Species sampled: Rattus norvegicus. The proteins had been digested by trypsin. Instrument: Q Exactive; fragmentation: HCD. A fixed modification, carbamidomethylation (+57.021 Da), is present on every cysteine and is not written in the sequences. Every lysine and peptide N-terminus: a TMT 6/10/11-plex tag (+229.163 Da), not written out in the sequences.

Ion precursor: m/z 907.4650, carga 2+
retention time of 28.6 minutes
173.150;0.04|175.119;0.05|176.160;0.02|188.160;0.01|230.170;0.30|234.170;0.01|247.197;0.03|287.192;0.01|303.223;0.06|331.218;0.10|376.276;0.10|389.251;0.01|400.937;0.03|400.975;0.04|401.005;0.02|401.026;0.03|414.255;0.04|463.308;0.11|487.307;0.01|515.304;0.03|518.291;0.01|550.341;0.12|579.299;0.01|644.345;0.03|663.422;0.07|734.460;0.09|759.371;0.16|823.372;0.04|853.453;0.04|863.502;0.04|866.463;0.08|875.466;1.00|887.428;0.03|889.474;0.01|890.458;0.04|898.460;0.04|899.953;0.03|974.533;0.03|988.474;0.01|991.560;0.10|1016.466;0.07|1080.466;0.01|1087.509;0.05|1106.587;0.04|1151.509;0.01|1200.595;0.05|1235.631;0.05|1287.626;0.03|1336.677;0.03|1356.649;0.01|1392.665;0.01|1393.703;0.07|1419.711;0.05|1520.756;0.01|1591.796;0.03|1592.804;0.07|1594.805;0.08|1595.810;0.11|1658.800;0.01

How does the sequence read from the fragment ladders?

Precursor at m/z 907.4650 and 2+, hence neutral mass 1812.915 Da.

y series, reading in from the C-terminus, initial value water plus a proton (19.018):
y1 376.276: +357.258 = K(+229.16)
y2 463.308: +87.032 = S
y3 550.341: +87.033 = S
y4 663.422: +113.081 = L/I
y5 734.460: +71.038 = A
y6 863.502: +129.042 = E
y7 991.560: +128.058 = Q
y8 1106.587: +115.027 = D
y9 1235.631: +129.044 = E
y10 1336.677: +101.046 = T
Subtracting the last y ion from MH+: 477.25 = a gap that could be M(+15.99) + T, after taking off the terminal +229.16

b ions, from the N-terminus, starting at a proton (1.007):
b1 331.218: +330.211 = T with the terminal +229.16
b3 579.299: +248.081 = a gap that could be M(+15.99) + T
b5 823.372: +244.073 = a gap that could be D + E, or M(+15.99) + P
b7 1080.466: +257.094 = a gap that could be C(+57.02) + P, or E + Q
b8 1151.509: +71.043 = A

Joining the ladders at b 331.218 and y 1336.677: 147.04 = M(+15.99)

The peptide TM(+15.99)TEDQEALSSK is the match, with a theoretical mass of 1812.918 Da. The mass differences alone cannot distinguish L from I.

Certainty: very strong, 99%
Peak labels: parent-CH4SO²⁺ = 875.466, whole tag = 230.170, b5-CH4SO = 759.371, y3 = 550.341, y2 = 463.308, b1 = 331.218, y1 = 376.276, y7 = 991.560, y5 = 734.460, y4 = 663.422, b7-CH4SO = 1016.466, a1 = 303.223, b9-CH4SO = 1200.595, y11-CH4SO = 1419.711, y9 = 1235.631, b8-CH4SO = 1087.509, y8 = 1106.587, b2-CH4SO = 414.255, y6 = 863.502, b5 = 823.372, parent-H2O²⁺ = 898.460, b6-CH4SO = 887.428, y10 = 1336.677, b4-CH4SO = 644.345, b10-CH4SO = 1287.626, b3-CH4SO = 515.304, y7-NH3 = 974.533, b7 = 1080.466, b8 = 1151.509, b3 = 579.299